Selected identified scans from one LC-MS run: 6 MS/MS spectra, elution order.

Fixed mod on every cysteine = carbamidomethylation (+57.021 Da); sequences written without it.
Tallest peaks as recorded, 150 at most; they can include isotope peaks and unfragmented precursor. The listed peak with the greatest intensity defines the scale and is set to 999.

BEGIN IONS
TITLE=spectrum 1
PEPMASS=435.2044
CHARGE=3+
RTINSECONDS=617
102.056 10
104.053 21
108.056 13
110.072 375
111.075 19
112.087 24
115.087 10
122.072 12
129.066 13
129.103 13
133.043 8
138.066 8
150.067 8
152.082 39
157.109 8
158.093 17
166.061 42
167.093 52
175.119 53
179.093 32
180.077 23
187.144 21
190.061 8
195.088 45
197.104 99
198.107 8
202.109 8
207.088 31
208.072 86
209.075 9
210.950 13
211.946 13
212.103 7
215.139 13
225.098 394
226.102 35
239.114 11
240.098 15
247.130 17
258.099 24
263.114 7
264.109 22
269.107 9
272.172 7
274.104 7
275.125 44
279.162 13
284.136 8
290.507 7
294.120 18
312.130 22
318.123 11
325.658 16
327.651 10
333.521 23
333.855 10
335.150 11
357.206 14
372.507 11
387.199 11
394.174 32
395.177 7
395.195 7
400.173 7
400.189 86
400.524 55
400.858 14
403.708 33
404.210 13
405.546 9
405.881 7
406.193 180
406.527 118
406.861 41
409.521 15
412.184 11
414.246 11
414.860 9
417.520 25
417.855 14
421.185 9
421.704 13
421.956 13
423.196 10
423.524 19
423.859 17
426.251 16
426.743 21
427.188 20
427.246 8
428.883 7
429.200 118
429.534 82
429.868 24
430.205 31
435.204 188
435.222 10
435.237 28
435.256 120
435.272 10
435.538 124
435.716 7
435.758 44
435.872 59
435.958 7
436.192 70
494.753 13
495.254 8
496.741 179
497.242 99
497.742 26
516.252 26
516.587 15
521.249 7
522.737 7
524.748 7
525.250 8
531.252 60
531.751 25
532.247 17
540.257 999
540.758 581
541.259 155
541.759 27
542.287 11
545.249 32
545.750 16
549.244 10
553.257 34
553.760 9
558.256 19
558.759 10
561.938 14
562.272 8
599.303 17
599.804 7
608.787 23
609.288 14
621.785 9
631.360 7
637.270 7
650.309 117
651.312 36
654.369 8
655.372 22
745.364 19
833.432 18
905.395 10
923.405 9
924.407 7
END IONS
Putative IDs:
1. SHSGERPFACR, secure, 99%
Identified fragments: 540.257 y9²⁺, 540.758 y9²⁺ M+1, 225.098 b2, 110.072 imm. H, 435.204 precursor³⁺, 406.193 y10³⁺, 496.741 y8²⁺, 541.259 y9²⁺ M+2, 429.200 precursor-H2O³⁺, 406.527 y10³⁺ M+1, 650.309 y5, 197.104 a2, 497.242 y8²⁺ M+1, 429.534 precursor-H2O³⁺ M+1, 531.252 y9-H2O²⁺, 175.119 y1, 406.861 y10³⁺ M+2, 651.312 y5 M+1, 226.102 b2 M+1, 553.257 y4, 403.708 y6²⁺, 207.088 b2-H2O, 430.205 int(SGER), 541.759 y9²⁺ M+3, 497.742 y8²⁺ M+2, 531.751 y9-H2O²⁺ M+1, 112.087 imm. R-NH3, 429.868 precursor-H2O³⁺ M+2, 608.787 y10²⁺, 312.130 b3, 111.075 imm. H M+1, 294.120 b3-H2O, 158.093 y1-NH3, 325.658 y5²⁺, 609.288 y10²⁺ M+1, 404.210 y6²⁺ M+1, 318.123 y2-NH3, 335.150 y2, 102.056 imm. E, 327.651 b6²⁺, 198.107 a2 M+1, 284.136 a3, 157.109 y1-H2O, 133.043 imm. C(cam), 637.270 b6-NH3, 395.195 y6-NH3²⁺, 274.104 int(SGE)

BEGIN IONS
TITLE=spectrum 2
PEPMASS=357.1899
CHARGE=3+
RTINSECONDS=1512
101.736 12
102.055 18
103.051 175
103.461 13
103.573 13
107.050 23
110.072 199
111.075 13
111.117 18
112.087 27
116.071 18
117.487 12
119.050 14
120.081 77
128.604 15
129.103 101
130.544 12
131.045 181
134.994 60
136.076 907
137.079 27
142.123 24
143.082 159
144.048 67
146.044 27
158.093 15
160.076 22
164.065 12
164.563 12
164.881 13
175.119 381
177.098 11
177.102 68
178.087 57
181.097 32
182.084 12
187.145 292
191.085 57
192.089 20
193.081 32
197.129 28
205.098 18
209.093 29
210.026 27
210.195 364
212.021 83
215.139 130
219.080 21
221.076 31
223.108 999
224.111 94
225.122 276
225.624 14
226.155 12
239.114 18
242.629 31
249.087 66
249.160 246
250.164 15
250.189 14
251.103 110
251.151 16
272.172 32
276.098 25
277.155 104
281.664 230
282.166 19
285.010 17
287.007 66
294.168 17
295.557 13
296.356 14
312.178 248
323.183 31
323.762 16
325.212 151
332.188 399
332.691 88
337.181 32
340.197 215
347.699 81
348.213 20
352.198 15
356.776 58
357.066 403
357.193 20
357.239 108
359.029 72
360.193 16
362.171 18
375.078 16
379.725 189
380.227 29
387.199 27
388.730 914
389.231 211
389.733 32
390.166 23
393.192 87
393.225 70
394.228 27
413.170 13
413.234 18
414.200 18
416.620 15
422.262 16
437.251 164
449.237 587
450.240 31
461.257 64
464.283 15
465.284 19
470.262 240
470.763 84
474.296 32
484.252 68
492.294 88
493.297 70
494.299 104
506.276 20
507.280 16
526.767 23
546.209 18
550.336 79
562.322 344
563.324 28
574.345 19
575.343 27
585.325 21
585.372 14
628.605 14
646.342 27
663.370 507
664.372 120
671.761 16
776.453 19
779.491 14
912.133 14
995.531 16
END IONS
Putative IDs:
1. (+43.01)-SYLTIHHR, secure, 99%
Identified fragments: 388.730 y6²⁺, 136.076 imm. Y, 449.237 y3, 663.370 y5, 332.188 y5²⁺, 175.119 y1, 562.322 y4, 187.145 int(LT-CO), 225.122 y3²⁺, 312.178 y2, 249.160 int(YL-CO), 470.262 y7²⁺, 281.664 y4²⁺, 389.231 y6²⁺ M+1, 110.072 imm. H, 379.725 y6-H2O²⁺, 131.045 b1, 103.051 a1, 215.139 int(LT), 664.372 y5 M+1, 277.155 int(YL), 332.691 y5²⁺ M+1, 470.763 y7²⁺ M+1, 461.257 y7-H2O²⁺, 389.733 y6²⁺ M+2, 323.183 y5-H2O²⁺, 450.240 y3 M+1, 380.227 y6-H2O²⁺ M+1, 197.129 int(LT-H2O), 563.324 y4 M+1, 646.342 y5-NH3, 112.087 imm. R-NH3, 137.079 imm. Y M+1, 276.098 b2-H2O, 282.166 y4²⁺ M+1, 776.453 y6, 465.284 int(LTIH), 294.168 y2-H2O, 251.151 int(IH), 250.164 int(YL-CO) M+1, 158.093 y1-NH3, 352.198 int(TIH), 225.624 y3²⁺ M+1, 111.075 imm. H M+1

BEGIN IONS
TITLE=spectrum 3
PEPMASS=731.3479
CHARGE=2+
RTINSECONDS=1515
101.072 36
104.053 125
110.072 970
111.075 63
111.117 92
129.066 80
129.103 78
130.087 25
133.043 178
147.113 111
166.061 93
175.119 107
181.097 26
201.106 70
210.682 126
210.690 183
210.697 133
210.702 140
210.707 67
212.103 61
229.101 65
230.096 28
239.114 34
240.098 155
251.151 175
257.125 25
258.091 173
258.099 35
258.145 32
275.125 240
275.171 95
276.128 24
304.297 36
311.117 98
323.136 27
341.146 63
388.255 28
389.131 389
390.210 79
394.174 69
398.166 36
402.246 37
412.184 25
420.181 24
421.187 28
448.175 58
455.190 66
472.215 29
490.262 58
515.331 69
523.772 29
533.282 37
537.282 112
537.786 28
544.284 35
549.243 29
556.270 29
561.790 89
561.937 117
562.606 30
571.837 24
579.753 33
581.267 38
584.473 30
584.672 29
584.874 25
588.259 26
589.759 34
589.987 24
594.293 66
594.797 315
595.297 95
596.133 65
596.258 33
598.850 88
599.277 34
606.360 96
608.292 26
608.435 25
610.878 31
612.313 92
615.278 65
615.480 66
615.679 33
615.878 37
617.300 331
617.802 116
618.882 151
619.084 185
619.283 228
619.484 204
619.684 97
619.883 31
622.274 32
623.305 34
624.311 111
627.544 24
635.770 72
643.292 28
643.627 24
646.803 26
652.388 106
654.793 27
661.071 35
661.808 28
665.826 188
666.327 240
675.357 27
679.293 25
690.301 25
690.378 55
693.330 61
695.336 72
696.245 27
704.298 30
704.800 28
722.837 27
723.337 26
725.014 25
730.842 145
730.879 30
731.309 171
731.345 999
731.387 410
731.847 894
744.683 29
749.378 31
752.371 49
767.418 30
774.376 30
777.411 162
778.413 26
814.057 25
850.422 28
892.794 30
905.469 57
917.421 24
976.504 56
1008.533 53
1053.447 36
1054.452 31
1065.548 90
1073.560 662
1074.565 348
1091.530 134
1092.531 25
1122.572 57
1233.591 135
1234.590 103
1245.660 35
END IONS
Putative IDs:
1. MPCPAQSSISQGAK, secure, 99%
Identified fragments: 731.345 precursor²⁺, 731.847 precursor²⁺ M+1, 1073.560 y11, 389.131 b3, 1074.565 y11 M+1, 617.300 y12²⁺, 666.327 y13²⁺ M+1, 665.826 y13²⁺, 133.043 imm. C(cam), 777.411 y8, 1233.591 y12, 104.053 imm. M, 617.802 y12²⁺ M+1, 537.282 y11²⁺, 147.113 y1, 1234.590 y12 M+1, 275.171 y3, 129.103 y1-H2O, 201.106 a2, 229.101 b2, 490.262 y5, 905.469 y9, 976.504 y10, 690.378 y7, 101.072 imm. Q, 258.145 y3-NH3, 537.786 y11²⁺ M+1, 722.837 precursor-NH3²⁺, 778.413 y8 M+1, 608.292 y12-H2O²⁺, 723.337 precursor-NH3²⁺ M+1, 130.087 y1-NH3, 257.125 int(QGA)

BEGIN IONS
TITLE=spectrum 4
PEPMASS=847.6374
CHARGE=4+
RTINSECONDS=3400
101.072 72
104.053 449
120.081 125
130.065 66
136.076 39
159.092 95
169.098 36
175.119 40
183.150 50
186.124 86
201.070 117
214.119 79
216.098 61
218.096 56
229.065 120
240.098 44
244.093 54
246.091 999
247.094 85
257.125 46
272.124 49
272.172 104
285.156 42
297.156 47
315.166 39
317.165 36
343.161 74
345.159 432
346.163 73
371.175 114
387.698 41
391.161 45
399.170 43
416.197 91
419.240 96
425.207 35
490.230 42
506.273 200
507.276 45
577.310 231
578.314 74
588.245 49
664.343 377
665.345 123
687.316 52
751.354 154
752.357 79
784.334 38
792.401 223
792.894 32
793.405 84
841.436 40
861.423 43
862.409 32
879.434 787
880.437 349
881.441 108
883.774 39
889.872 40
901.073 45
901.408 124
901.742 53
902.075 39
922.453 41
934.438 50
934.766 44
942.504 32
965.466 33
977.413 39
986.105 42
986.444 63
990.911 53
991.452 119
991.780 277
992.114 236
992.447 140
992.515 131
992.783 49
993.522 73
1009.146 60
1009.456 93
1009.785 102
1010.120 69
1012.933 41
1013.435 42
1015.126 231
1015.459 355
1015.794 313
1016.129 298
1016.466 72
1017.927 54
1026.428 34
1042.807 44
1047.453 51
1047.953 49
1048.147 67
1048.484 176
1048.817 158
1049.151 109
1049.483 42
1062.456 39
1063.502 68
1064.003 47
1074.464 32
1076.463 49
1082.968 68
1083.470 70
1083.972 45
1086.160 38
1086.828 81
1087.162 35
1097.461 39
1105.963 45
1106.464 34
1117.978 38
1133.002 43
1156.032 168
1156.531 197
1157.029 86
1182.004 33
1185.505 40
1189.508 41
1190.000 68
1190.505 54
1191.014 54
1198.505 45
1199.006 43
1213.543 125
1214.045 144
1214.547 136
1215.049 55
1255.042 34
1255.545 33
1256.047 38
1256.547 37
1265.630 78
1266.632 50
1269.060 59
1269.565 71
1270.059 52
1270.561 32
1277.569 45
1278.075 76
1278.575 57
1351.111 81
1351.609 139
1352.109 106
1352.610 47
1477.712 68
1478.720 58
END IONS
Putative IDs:
1. MNVAGDVFQN(+0.98)GESATHHNPDSWISQSASFPR, probable, 85%
2. MNVAGDVFQNGESATHHN(+0.98)PDSWISQSASFPR, outside chance, 15%
Same sequence; the site is what is uncertain.
Identified fragments under the best match: 246.091 b2, 879.434 y8, 104.053 imm. M, 345.159 b3, 664.343 y6, 1015.459 y28³⁺ M+1, 880.437 y8 M+1, 1015.794 y28³⁺ M+2, 1016.129 y28³⁺ M+3, 991.780 y27³⁺ M+1, 992.114 y27³⁺ M+2, 577.310 y5, 1015.126 y28³⁺, 792.401 y7, 506.273 y4, 1156.531 y21²⁺ M+1, 1048.484 y29³⁺ M+1, 1156.032 y21²⁺, 1048.817 y29³⁺ M+2, 1214.045 y22²⁺ M+1, 992.447 y27³⁺ M+3, 1351.609 y24²⁺ M+1, 1214.547 y22²⁺ M+2, 992.515 y9, 120.081 imm. F, 1213.543 y22²⁺, 901.408 y24³⁺ M+1, 665.345 y6 M+1, 229.065 b2-NH3, 991.452 y27³⁺, 1049.151 y29³⁺ M+3, 881.441 y8 M+2, 1352.109 y24²⁺ M+2, 272.172 y2, 419.240 y3, 159.092 imm. W, 416.197 b4, 186.124 int(NV-CO), 1157.029 y21²⁺ M+2, 247.094 b2 M+1, 793.405 y7 M+1, 1351.111 y24²⁺, 214.119 int(NV), 1265.630 y11, 1278.075 y23²⁺ M+1, 578.314 y5 M+1, 343.161 int(VAGD), 993.522 y9 M+1, 346.163 b3 M+1, 101.072 imm. Q, 1269.565 y23-NH3²⁺ M+1, 1190.000 b22-NH3²⁺, 1477.712 y13, 1048.147 y29³⁺, 216.098 int(SQ), 1269.060 y23-NH3²⁺, 1478.720 y13 M+1, 1278.575 y23²⁺ M+2, 218.096 a2, 1215.049 y22²⁺ M+3, 1191.014 b22-NH3²⁺ M+2, 244.093 int(QN(+0.98)), 1190.505 b22-NH3²⁺ M+1, 901.742 y24³⁺ M+2, 1270.059 y23-NH3²⁺ M+2, 687.316 b7, 1266.632 y11 M+1, 272.124 int(GDV), 588.245 b6, 1352.610 y24²⁺ M+3, 1277.569 y23²⁺, 391.161 int(FQN(+0.98)), 507.276 y4 M+1, 1198.505 b22²⁺, 901.073 y24³⁺, 399.170 b4-NH3, 861.423 y8-H2O, 1199.006 b22²⁺ M+1, 285.156 int(NVA), 490.230 int(DVFQ), 387.698 y7-H2O²⁺, 1189.508 b22-H2O²⁺, 175.119 y1, 902.075 y24³⁺ M+3, 1256.047 b23²⁺ M+2, 1086.160 y30³⁺, 1256.547 b23²⁺ M+3, 317.165 a3, 1255.042 b23²⁺, 1255.545 b23²⁺ M+1, 862.409 y8-NH3, 1270.561 y23-NH3²⁺ M+3

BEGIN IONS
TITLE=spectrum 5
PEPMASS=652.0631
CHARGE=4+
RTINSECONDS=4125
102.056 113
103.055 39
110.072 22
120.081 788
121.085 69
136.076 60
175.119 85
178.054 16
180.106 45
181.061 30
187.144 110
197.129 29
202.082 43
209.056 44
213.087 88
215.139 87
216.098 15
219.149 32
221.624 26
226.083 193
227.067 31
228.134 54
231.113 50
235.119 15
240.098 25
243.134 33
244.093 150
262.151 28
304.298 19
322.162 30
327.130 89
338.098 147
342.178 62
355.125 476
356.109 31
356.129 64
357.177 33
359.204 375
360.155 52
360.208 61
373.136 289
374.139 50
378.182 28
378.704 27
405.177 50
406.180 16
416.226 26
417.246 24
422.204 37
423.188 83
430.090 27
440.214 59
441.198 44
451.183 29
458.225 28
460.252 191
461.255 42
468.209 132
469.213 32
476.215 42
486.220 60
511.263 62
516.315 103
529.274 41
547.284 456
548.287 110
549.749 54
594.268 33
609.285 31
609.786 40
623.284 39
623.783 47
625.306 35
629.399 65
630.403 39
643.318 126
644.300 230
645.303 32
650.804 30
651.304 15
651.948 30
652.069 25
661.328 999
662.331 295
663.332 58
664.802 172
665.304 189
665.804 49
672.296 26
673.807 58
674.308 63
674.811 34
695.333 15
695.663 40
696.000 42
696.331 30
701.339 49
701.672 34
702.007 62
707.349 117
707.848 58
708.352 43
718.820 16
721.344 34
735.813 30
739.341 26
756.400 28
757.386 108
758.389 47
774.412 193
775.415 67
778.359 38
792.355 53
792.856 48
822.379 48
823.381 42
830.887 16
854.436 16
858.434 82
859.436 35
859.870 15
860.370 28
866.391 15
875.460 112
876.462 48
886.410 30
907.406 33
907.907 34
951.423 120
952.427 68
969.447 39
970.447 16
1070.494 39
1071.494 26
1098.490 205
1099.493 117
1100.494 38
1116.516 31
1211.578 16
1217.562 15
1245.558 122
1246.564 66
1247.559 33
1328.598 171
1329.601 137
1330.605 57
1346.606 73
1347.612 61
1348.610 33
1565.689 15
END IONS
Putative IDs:
1. ENELPDFPHIDEFFTLNSTPSR, secure, 99%
Identified fragments: 661.328 y6, 120.081 imm. F, 355.125 b3-H2O, 547.284 y5, 359.204 y3, 662.331 y6 M+1, 373.136 b3, 644.300 y6-NH3, 226.083 b2-H2O, 774.412 y7, 460.252 y4, 244.093 b2, 468.209 b4-H2O, 643.318 y6-H2O, 707.349 int(PDFPHI), 102.056 a1, 875.460 y8, 548.287 y5 M+1, 187.144 int(TL-CO), 757.386 y7-NH3, 213.087 int(PD), 215.139 int(TL), 175.119 y1, 858.434 y8-NH3, 121.085 imm. F M+1, 775.415 y7 M+1, 356.129 b3-H2O M+1, 342.178 y3-NH3, 360.208 y3 M+1, 486.220 b4, 663.332 y6 M+2, 228.134 int(LN), 792.355 b13²⁺, 360.155 int(PDF), 374.139 b3 M+1, 792.856 b13²⁺ M+1, 876.462 y8 M+1, 758.389 y7-NH3 M+1, 180.106 y3²⁺, 708.352 int(PDFPHI) M+1, 202.082 int(NS), 461.255 y4 M+1, 529.274 y5-H2O, 859.436 y8-NH3 M+1, 907.907 b15-H2O²⁺ M+1, 357.177 int(NEL), 594.268 int(PDFPH), 243.134 int(EL), 907.406 b15-H2O²⁺, 469.213 b4-H2O M+1, 645.303 y6-NH3 M+1, 356.109 b3-NH3, 227.067 b2-NH3, 322.162 y6-H2O²⁺, 197.129 int(TL-H2O), 262.151 y2, 458.225 a4, 756.400 y7-H2O, 378.704 y7-H2O²⁺, 221.624 y4-H2O²⁺, 739.341 int(PHIDEF), 110.072 imm. H, 718.820 b12²⁺, 216.098 a2, 235.119 int(PH), 1565.689 b13-H2O

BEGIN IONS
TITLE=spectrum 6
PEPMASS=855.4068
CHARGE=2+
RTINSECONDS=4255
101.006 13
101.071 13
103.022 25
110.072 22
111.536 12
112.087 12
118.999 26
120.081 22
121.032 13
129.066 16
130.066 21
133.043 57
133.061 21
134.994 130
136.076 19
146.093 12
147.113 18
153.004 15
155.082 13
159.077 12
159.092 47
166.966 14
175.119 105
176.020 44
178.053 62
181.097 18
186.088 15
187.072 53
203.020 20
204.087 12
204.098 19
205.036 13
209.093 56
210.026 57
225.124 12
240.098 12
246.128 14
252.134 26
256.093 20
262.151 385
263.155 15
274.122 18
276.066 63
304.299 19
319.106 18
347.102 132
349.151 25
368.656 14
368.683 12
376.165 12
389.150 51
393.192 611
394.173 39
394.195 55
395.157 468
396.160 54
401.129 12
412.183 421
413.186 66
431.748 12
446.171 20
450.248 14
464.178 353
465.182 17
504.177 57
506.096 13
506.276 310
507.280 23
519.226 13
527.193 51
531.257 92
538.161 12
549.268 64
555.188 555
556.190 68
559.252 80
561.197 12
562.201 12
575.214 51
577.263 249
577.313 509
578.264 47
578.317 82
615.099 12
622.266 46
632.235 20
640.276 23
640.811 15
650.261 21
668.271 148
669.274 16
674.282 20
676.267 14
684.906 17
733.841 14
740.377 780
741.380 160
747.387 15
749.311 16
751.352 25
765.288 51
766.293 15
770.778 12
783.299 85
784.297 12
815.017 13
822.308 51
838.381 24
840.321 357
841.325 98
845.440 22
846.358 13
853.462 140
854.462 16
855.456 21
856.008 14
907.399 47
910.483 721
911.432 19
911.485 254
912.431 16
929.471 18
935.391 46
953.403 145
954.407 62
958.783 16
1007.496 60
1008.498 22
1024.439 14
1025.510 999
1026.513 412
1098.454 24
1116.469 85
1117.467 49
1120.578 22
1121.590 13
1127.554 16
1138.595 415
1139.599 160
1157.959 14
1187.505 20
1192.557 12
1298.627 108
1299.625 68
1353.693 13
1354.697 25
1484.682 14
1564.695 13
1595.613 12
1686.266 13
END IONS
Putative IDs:
1. QPADCLDGLYALMSR, secure, 99%
Identified fragments: 1025.510 y9, 740.377 y6, 910.483 y8, 393.192 y3, 555.188 b5-NH3, 577.313 y5, 395.157 b4-NH3, 412.183 b4, 1138.595 y10, 1026.513 y9 M+1, 262.151 y2, 840.321 b8-NH3, 506.276 y4, 911.485 y8 M+1, 741.380 y6 M+1, 1139.599 y10 M+1, 668.271 b6-NH3, 953.403 b9-NH3, 853.462 y7, 347.102 int(ADC), 1298.627 y11, 175.119 y1, 841.325 b8-NH3 M+1, 1116.469 b10-NH3, 783.299 b7-NH3, 578.317 y5 M+1, 1299.625 y11 M+1, 556.190 b5-NH3 M+1, 413.186 b4 M+1, 276.066 int(DC), 954.407 b9-NH3 M+1, 1007.496 y9-H2O, 133.043 imm. C(cam), 504.177 int(DCLD), 209.093 b2-NH3, 394.195 y3 M+1, 396.160 b4-NH3 M+1, 187.072 int(AD), 389.150 int(DCL), 1117.467 b10-NH3 M+1, 394.173 b4-H2O, 507.280 y4 M+1, 1120.578 y10-H2O, 1008.498 y9-H2O M+1, 1187.505 b11-NH3, 446.171 int(CLDG), 136.076 imm. Y, 274.122 int(CL), 669.274 b6-NH3 M+1, 854.462 y7 M+1, 263.155 y2 M+1, 640.811 y11-H2O²⁺, 1484.682 y13, 246.128 int(CL-CO), 733.841 y13-H2O²⁺, 1121.590 y10-H2O M+1, 101.071 a1, 376.165 y3-NH3, 784.297 b7-NH3 M+1, 159.077 int(AD-CO), 112.087 imm. R-NH3

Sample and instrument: The sample under study is from Homo sapiens. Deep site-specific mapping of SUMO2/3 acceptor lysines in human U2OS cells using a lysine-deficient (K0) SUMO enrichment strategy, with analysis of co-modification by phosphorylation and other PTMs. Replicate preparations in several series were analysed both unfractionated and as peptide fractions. Sample details: strain: U2OS; material: cells; method: Q Exactive HF; fraction: F4. The protease used was trypsin. Peptides were fragmented with HCD.